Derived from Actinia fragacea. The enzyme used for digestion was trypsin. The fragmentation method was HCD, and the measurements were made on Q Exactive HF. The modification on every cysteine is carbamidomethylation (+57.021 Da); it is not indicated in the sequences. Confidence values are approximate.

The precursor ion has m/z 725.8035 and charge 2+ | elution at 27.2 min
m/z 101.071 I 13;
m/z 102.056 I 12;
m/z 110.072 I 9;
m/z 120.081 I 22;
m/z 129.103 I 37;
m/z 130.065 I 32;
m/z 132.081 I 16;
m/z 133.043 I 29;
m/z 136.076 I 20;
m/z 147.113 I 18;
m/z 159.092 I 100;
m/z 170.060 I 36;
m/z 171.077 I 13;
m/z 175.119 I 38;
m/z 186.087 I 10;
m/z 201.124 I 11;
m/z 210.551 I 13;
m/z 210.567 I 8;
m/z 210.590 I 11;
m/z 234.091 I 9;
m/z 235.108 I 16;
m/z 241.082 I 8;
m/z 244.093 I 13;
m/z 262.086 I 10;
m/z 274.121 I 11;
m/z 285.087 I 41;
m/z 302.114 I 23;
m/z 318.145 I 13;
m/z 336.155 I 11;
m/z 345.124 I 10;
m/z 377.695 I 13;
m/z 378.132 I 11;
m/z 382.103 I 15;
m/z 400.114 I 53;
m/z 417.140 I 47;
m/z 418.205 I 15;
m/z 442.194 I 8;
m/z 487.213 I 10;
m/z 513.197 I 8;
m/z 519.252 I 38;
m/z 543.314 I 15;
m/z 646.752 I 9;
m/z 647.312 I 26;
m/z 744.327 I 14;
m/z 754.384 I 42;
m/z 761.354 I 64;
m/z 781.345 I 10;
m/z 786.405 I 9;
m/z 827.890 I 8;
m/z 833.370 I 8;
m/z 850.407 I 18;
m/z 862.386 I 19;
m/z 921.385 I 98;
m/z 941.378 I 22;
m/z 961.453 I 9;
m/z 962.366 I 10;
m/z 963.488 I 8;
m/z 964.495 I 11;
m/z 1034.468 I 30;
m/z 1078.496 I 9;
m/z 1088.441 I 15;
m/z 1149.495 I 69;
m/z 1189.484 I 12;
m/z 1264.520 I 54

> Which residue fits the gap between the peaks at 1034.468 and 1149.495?
Taking the difference yields 115.027, in agreement with aspartate (D), residue mass 115.027.

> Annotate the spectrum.
Imm-Q	101.071
Imm-E	102.056
Imm-C(cam)	133.043
Imm-W	159.092
y1	175.119
internal-NE	244.093
a2	274.121
b2	302.114
b3	417.140
y3	418.205
y4	519.252
y5	647.312
y6-NH3	744.327
y6	761.354
y7	921.385
y8	1034.468
y9	1149.495
y10	1264.520

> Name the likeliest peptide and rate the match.
* WDDLCNQTNER, probability 99%

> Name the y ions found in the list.
y1, y3, y4, y5, y6, y7, y8, y9 and y10.